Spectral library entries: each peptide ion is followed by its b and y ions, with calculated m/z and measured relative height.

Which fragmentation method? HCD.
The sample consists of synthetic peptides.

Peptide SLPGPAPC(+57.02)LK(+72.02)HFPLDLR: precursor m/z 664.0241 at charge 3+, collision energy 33
- 175.119 / 12 <y1>
- 201.123 / 10 <b2>
- 288.203 / 100 <y2>
- 307.187 / 4 <y5 2+>
- 355.198 / 1 <b4>
- 380.721 / 1 <y6 2+>
- 403.230 / 3 <y3>
- 449.251 / 4 <y7 2+>
- 516.314 / 2 <y4>
- 549.309 / 1 <y8 2+>
- 605.851 / 2 <y9 2+>
- 613.367 / 57 <y5>
- 760.435 / 26 <y6>
- 846.948 / 21 <y14 2+>
- 897.494 / 28 <y7>
- 952.017 / 1 <y16 2+>
- 1097.610 / 12 <y8>
- 1210.694 / 5 <y9>

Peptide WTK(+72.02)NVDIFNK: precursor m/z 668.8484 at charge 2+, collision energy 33
- 147.113 / 57 <y1>
- 261.156 / 84 <y2>
- 288.134 / 24 <b2>
- 408.224 / 100 <y3>
- 465.240 / 6 <b7 2+>
- 488.250 / 10 <b3>
- 521.308 / 69 <y4>
- 602.293 / 7 <b4>
- 636.335 / 69 <y5>
- 735.404 / 35 <y6>
- 816.389 / 13 <b6>
- 849.446 / 87 <y7>
- 1049.563 / 81 <y8>
- 1150.610 / 68 <y9>

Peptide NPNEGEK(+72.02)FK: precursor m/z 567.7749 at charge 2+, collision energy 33
- 147.113 / 34 <y1>
- 212.103 / 41 <b2>
- 294.181 / 54 <y2>
- 312.174 / 1 <y4 2+>
- 326.146 / 6 <b3>
- 340.684 / 1 <y5 2+>
- 455.188 / 5 <b4>
- 462.227 / 1 <y7 2+>
- 494.297 / 60 <y3>
- 510.753 / 75 <y8 2+>
- 623.340 / 18 <y4>
- 641.253 / 3 <b6>
- 680.361 / 100 <y5>
- 809.404 / 79 <y6>
- 841.369 / 2 <b7>
- 923.447 / 75 <y7>
- 1020.500 / 9 <y8>

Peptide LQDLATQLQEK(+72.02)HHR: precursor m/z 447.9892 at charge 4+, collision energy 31
- 156.593 / 2 <y2 2+>
- 175.119 / 84 <y1>
- 225.122 / 14 <y3 2+>
- 242.150 / 29 <b2>
- 312.178 / 41 <y2>
- 325.180 / 21 <y4 2+>
- 340.518 / 2 <y7 3+>
- 357.177 / 54 <b3>
- 383.204 / 15 <y8 3+>
- 389.701 / 22 <y5 2+>
- 416.886 / 1 <y9 3+>
- 449.237 / 22 <y3>
- 453.731 / 44 <y6 2+>
- 470.261 / 29 <b4>
- 493.260 / 5 <b12 3+>
- 510.273 / 100 <y7 2+>
- 541.298 / 29 <b5>
- 559.289 / 7 <y13 3+>
- 574.302 / 9 <y8 2+>
- 624.826 / 9 <y9 2+>
- 642.346 / 5 <b6>
- 649.353 / 17 <y4>
- 660.344 / 20 <y10 2+>
- 770.404 / 1 <b7>
- 774.400 / 3 <y12 2+>
- 778.395 / 13 <y5>
- 838.429 / 1 <y13 2+>
- 906.454 / 6 <y6>
- 1019.538 / 2 <y7>

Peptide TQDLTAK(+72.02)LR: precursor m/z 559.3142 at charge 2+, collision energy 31
- 175.119 / 25 <y1>
- 230.114 / 51 <b2>
- 280.182 / 1 <y4 2+>
- 288.203 / 8 <y2>
- 330.706 / 1 <y5 2+>
- 345.140 / 37 <b3>
- 458.225 / 3 <b4>
- 472.258 / 1 <b8 2+>
- 488.319 / 15 <y3>
- 630.309 / 1 <b6>
- 660.404 / 55 <y5>
- 773.488 / 34 <y6>
- 830.425 / 1 <b7>
- 888.515 / 100 <y7>
- 943.509 / 1 <b8>
- 1016.573 / 3 <y8>

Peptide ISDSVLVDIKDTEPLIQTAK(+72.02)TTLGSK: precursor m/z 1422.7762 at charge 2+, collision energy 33
- 147.113 / 19 <y1>
- 201.123 / 28 <b2>
- 291.166 / 25 <y3>
- 403.182 / 37 <b4>
- 404.250 / 41 <y4>
- 502.251 / 100 <b5>
- 505.298 / 53 <y5>
- 606.346 / 61 <y6>
- 615.335 / 33 <b6>
- 806.462 / 36 <y7>
- 829.430 / 29 <b8>
- 978.547 / 46 <y9>
- 1106.605 / 50 <y10>
- 1415.726 / 25 <b13>
- 1429.826 / 56 <y13>
- 1659.916 / 23 <y15>

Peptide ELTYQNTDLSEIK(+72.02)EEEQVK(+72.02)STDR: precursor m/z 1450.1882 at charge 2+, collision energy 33
- 175.119 / 91 <y1>
- 478.226 / 91 <y4>
- 678.342 / 100 <y5>
- 777.410 / 54 <y6>
- 1034.511 / 63 <y8>
- 1292.596 / 57 <y10>
- 1492.713 / 92 <y11>

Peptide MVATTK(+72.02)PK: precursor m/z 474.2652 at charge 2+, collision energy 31
- 147.113 / 3 <y1>
- 231.116 / 41 <b2>
- 244.166 / 30 <y2>
- 302.153 / 9 <b3>
- 323.692 / 1 <y5 2+>
- 408.745 / 1 <y7 2+>
- 444.282 / 7 <y3>
- 504.249 / 1 <b5>
- 545.329 / 11 <y4>
- 646.377 / 22 <y5>
- 704.365 / 1 <b6>
- 717.414 / 100 <y6>
- 816.483 / 16 <y7>

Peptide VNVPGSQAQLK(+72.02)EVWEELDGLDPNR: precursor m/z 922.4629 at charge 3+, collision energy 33
- 175.119 / 9 <y1>
- 214.119 / 51 <b2>
- 289.162 / 1 <y2>
- 313.187 / 13 <b3>
- 386.215 / 100 <y3>
- 501.242 / 17 <y4>
- 554.293 / 3 <b6>
- 597.828 / 2 <b11 2+>
- 614.326 / 4 <y5>
- 671.347 / 33 <y6>
- 682.352 / 10 <b7>
- 753.389 / 4 <b8>
- 786.370 / 23 <y13 2+>
- 786.374 / 23 <y7>
- 881.448 / 6 <b9>
- 899.458 / 15 <y8>
- 994.532 / 7 <b10>
- 1028.501 / 16 <y9>
- 1076.531 / 1 <b19 2+>
- 1157.543 / 16 <y10>
- 1194.648 / 5 <b11>
- 1227.101 / 2 <y21 2+>
- 1323.690 / 6 <b12>
- 1343.623 / 20 <y11>
- 1422.759 / 5 <b13>
- 1442.691 / 6 <y12>
- 1571.734 / 5 <y13>
- 1884.934 / 1 <y15>

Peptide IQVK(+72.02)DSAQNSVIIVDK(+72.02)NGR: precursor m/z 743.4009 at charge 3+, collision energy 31
- 175.119 / 11 <y1>
- 232.140 / 4 <y2>
- 242.150 / 22 <b2>
- 273.653 / 1 <y4 2+>
- 328.684 / 1 <b5 2+>
- 341.218 / 7 <b3>
- 346.183 / 8 <y3>
- 372.200 / 5 <b6 2+>
- 380.701 / 1 <y6 2+>
- 407.719 / 1 <b7 2+>
- 437.243 / 1 <y7 2+>
- 471.748 / 3 <b8 2+>
- 493.785 / 1 <y8 2+>
- 528.770 / 4 <b9 2+>
- 541.334 / 6 <b4>
- 543.319 / 1 <y9 2+>
- 546.299 / 15 <y4>
- 572.286 / 12 <b10 2+>
- 621.820 / 1 <b11 2+>
- 656.361 / 4 <b5>
- 661.326 / 22 <y5>
- 734.904 / 1 <b13 2+>
- 743.405 / 100 <y13 2+>
- 760.395 / 38 <y6>
- 784.438 / 1 <b14 2+>
- 814.430 / 6 <b7>
- 873.479 / 35 <y7>
- 942.489 / 7 <b8>
- 944.492 / 3 <y16 2+>
- 986.563 / 50 <y8>
- 1056.532 / 3 <b9>
- 1085.631 / 6 <y9>
- 1143.564 / 2 <b10>
- 1172.663 / 3 <y10>
- 1242.632 / 1 <b11>
- 1286.706 / 1 <y11>
- 1355.717 / 1 <b12>
- 1414.765 / 1 <y12>

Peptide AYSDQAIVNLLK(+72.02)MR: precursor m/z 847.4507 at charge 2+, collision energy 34
- 175.119 / 21 <y1>
- 235.108 / 20 <b2>
- 306.159 / 15 <y2>
- 322.140 / 7 <b3>
- 437.167 / 5 <b4>
- 506.276 / 24 <y3>
- 565.225 / 6 <b5>
- 619.360 / 22 <y4>
- 636.262 / 11 <b6>
- 732.444 / 14 <y5>
- 749.346 / 3 <b7>
- 846.487 / 55 <y6>
- 945.555 / 100 <y7>
- 1058.639 / 66 <y8>
- 1075.542 / 1 <b10>
- 1129.676 / 53 <y9>
- 1257.735 / 15 <y10>
- 1372.762 / 8 <y11>
- 1459.794 / 16 <y12>